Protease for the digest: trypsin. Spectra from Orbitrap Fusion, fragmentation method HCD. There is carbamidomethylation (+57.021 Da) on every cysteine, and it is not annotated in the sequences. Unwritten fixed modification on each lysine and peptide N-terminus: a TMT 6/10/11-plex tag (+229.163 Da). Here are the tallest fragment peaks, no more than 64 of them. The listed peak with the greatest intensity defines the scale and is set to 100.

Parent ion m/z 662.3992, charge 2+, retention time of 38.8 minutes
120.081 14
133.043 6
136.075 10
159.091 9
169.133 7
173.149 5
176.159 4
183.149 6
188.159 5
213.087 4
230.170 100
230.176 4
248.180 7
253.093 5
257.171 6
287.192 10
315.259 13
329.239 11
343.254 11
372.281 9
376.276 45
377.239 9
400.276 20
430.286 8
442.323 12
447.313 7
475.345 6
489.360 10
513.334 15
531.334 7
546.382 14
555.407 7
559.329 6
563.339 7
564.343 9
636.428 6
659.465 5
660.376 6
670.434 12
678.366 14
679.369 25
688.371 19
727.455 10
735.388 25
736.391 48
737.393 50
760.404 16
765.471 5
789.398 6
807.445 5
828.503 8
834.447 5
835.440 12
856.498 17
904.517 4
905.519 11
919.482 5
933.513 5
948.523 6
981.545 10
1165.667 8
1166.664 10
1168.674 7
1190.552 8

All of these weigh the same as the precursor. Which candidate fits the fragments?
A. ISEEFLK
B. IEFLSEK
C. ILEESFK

Option: A; peptide: ISEEFLK. How many b and y ions match? 11 for A, 4 for B and 4 for C.

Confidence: confident
Marked peaks:
m/z 376.276: y1
m/z 489.360: y2
m/z 636.428: y3
m/z 765.471: y4
m/z 981.545: y6
m/z 343.254: b1
m/z 430.286: b2
m/z 559.329: b3
m/z 688.371: b4
m/z 835.440: b5
m/z 948.523: b6
m/z 315.259: a1
m/z 531.334: a3
m/z 660.376: a4
m/z 807.445: a5
m/z 120.081: immonium F
m/z 230.170: whole tag
Probable co-eluting peptide: VLLDGEPIGAYDHK, 3+, precursor 662.37. Ions: b2 442.323, y2 513.334, b3 555.407, b4 670.434, b5 727.455, b6 856.498, y6 919.482